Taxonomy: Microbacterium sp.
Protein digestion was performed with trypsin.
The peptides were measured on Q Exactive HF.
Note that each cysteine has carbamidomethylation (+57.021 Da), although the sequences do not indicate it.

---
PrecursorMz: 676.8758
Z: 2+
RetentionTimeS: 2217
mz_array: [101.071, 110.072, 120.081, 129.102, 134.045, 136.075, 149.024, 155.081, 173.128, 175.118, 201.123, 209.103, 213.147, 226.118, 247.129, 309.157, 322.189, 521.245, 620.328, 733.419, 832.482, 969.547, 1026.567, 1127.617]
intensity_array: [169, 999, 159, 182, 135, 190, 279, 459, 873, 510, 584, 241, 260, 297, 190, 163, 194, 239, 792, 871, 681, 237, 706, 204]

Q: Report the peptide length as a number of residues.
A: 14 residues in total.

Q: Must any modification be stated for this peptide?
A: No modifications to list.

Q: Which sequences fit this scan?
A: PGATGHVLSTSLGR (fairly confident)

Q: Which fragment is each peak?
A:
immonium H	110.072
b2+	155.081
LS-CO internal	173.128
y1+	175.118
LS internal	201.123
b3+	226.118
b4-H2O+	309.157
b6+	521.245
y7+	733.419
y8+	832.482
y9+	969.547
y10+	1026.567
y11+	1127.617